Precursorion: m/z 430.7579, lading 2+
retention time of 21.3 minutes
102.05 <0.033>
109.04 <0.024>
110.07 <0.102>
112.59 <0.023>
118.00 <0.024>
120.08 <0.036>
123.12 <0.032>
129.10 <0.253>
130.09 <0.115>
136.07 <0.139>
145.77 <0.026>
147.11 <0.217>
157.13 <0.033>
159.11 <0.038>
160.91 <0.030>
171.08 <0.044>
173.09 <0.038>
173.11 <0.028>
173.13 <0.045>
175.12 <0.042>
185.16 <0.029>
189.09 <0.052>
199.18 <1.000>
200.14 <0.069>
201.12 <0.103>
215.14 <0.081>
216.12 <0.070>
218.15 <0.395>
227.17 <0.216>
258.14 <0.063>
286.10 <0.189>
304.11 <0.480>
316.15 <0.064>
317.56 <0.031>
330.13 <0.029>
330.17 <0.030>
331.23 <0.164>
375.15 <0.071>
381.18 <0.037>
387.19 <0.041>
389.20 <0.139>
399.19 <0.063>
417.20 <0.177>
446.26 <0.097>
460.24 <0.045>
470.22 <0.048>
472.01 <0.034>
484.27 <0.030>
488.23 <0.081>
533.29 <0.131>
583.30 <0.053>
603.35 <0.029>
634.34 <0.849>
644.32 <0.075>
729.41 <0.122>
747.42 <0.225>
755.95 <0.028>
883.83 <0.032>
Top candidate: ILTSDIAK, 0.99
Error: -0.3 ppm; Bonds covered: 7 of 7; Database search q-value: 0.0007; From protein: Proteasome core particle subunit alpha 2 (DASC09_019060, A0AAV5QIS3); Protein positions: 109-116; Observed mass: 859.501 Da; Stretches of unproven order: none
Peak identities:
129.10 y1-18
130.09 y1-17
147.11 y1
171.08 internal-TS-18
189.09 internal-TS
199.18 a2
200.14 y2-18
201.12 y2-17
215.14 internal-LT
218.15 y2
227.17 b2
258.14 y5-18^2
286.10 internal-TSD-18
304.11 internal-TSD
316.15 internal-SDI
331.23 y3
387.19 internal-SDIA
417.20 internal-LTSD
446.26 y4
533.29 y5
634.34 y6
729.41 y7-18
747.42 y7

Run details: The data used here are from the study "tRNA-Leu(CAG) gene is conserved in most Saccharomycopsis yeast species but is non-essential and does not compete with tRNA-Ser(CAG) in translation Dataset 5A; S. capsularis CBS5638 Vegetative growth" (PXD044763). The sample was obtained from Saccharomycopsis capsularis. Conditions of this sample: strain: CBS5638; material: cells; time: 3 days (vegetative growth); medium: YPD agar. Enzymatic digestion was performed using trypsin. Fragmentation was carried out by HCD, with Q Exactive as the instrument.